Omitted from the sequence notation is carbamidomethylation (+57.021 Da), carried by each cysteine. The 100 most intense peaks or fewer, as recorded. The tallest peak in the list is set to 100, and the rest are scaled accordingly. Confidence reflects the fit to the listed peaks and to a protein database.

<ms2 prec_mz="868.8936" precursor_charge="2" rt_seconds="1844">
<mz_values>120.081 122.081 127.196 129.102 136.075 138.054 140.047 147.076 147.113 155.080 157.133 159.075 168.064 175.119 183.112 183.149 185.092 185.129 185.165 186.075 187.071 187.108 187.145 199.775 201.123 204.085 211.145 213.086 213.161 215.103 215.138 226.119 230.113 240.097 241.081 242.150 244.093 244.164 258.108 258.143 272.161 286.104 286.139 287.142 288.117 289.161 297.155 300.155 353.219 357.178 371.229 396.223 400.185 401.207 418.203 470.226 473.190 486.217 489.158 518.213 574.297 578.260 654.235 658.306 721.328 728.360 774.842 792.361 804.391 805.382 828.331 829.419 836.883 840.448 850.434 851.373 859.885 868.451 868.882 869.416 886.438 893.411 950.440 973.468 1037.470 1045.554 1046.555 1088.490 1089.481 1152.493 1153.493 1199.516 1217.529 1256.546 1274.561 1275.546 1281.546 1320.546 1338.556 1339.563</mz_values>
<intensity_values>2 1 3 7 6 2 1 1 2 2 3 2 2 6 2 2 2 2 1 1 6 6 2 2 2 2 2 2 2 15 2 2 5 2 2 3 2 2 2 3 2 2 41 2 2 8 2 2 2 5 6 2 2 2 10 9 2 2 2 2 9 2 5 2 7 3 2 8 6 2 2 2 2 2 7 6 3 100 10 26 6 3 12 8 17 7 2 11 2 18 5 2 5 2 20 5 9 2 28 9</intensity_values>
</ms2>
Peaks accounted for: 157.133 AL-CO internal; 159.075 GT internal; 175.119 y1; 185.129 AL internal; 187.071 DA internal; 187.108 a2; 215.103 b2; 230.113 GTA internal; 242.150 ALG internal; 244.093 EN internal; 258.143 a3; 286.139 b3; 287.142 b3 isotope; 289.161 y2; 300.155 DAL internal; 357.178 DALG internal; 400.185 GVEN internal; 418.203 y3; 574.297 y5; 721.328 y6; 792.361 y7; 829.419 y8-CH4SO; 859.885 p-H2O(2+); 886.438 y9-CH4SO; 893.411 y8; 950.440 y9; 973.468 y10-CH4SO; 1037.470 y10; 1088.490 y11-CH4SO; 1152.493 y11; 1153.493 y11 isotope; 1274.561 y13-CH4SO; 1281.546 y12; 1320.546 y13-H2O; 1338.556 y13; 1339.563 y13 isotope
Candidate: VDALGEDSGTAM(ox)GVENR
Assignment confidence: 99%
Alternatives: n/a
Mods: oxidation on M12 | Monoisotopic mass: 1735.7683 Da | Intensity explained: 50% | Backbone bonds with an ion: 14 of 16 | Precursor neutral mass: 1735.773 Da

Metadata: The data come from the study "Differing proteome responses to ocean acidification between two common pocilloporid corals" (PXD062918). The sample material stems from Stylophora pistillata. Experimental condition: material: whole body tissue; treatment: seawater pCO2 ~480 ppm (control); time: 62 days; medium: seawater at 28 C; method: Q Exactive HF, label-free. Digestion was done with trypsin. The spectra were recorded with HCD fragmentation.